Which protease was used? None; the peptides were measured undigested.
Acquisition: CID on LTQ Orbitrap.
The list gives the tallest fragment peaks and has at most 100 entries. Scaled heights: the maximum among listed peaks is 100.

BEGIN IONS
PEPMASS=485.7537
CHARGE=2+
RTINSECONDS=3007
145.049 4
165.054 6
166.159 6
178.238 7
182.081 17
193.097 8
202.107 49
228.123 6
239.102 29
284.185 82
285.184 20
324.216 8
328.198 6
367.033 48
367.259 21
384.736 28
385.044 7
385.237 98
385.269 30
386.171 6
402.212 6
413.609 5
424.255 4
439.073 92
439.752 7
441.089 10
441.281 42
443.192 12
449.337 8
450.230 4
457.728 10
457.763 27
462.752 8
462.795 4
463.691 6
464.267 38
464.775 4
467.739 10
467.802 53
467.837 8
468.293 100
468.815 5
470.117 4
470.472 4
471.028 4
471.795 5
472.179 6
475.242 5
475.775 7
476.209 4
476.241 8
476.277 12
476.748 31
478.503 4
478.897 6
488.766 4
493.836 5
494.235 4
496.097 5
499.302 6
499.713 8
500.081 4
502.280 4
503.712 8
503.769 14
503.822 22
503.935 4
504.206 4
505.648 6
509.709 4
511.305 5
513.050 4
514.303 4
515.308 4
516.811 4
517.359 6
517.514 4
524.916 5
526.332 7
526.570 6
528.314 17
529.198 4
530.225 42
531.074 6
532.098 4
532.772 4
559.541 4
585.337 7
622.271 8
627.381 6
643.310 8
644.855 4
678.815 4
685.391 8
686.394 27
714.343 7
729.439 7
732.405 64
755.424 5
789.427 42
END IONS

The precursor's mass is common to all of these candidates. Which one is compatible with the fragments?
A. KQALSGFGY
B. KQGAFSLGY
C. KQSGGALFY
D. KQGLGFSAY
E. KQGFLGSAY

KQALSGFGY, labeled A. Counting the matched b and y ions gives 13 for A, 5 for B, 3 for C, 3 for D and 3 for E.

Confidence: 99%
Peaks accounted for: y1 (182.081), y2 (239.102), b3 (328.198), y3 (386.171), b4-NH3 (424.255), b4 (441.281), y4 (443.192), prec-H2O^2+ (476.748), b5 (528.314), y5 (530.225), b6 (585.337), y6 (643.310), y7 (714.343), b7 (732.405), b8 (789.427)